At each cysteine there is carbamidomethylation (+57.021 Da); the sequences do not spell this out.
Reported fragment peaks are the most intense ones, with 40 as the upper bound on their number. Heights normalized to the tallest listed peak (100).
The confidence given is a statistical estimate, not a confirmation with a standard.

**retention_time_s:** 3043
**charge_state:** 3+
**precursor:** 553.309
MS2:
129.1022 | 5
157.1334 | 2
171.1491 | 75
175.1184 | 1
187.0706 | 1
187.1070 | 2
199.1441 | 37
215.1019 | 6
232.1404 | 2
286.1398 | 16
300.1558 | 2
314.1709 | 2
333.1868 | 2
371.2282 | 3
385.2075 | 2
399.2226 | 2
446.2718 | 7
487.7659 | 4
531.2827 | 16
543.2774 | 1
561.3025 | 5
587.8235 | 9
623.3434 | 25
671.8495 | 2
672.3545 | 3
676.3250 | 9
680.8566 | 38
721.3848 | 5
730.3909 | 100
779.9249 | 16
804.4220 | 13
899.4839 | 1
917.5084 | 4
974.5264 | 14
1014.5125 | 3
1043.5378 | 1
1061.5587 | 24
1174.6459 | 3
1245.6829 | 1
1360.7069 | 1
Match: VVVDALSGLKDDLTGR (high)
PTMs: none
Chemical formula: C71H124N20O25
Monoisotopic mass: 1656.9046 Da
Precursor neutral mass: 1656.905 Da
Residues whose order the peaks leave open: none
Fragment assignments: 175.1184 (y1) | 232.1404 (y2) | 333.1868 (y3) | 446.2718 (y4) | 561.3025 (y5) | 676.3250 (y6) | 804.4220 (y7) | 917.5084 (y8) | 974.5264 (y9) | 487.7659 (y9²⁺) | 1061.5587 (y10) | 531.2827 (y10²⁺) | 1174.6459 (y11) | 587.8235 (y11²⁺) | 1245.6829 (y12) | 623.3434 (y12²⁺) | 1360.7069 (y13) | 680.8566 (y13²⁺) | 730.3909 (y14²⁺) | 779.9249 (y15²⁺) | 199.1441 (b2) | 671.8495 (y13-H2O²⁺) | 721.3848 (y14-H2O²⁺) | 171.1491 (a2) | 187.0706 (internal-DA) | 187.1070 (internal-VD-CO) | 215.1019 (internal-VD) | 286.1398 (internal-VDA) | 300.1558 (internal-DAL) | 314.1709 (internal-VVD) | 371.2282 (internal-LSGL) | 385.2075 (internal-VVDA) | 399.2226 (internal-VDAL) | 672.3545 (y13-H2O²⁺ isotope)

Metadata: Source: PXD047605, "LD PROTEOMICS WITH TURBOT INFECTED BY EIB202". Sample origin: Scophthalmus maximus. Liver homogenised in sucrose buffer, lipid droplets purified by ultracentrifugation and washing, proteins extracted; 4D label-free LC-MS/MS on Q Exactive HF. Sample conditions: material: liver lipid droplets; time: 48 hours post-injection; treatment: PBS injection (control). The peptides result from digestion with trypsin. Run on Q Exactive HF, fragmented with HCD.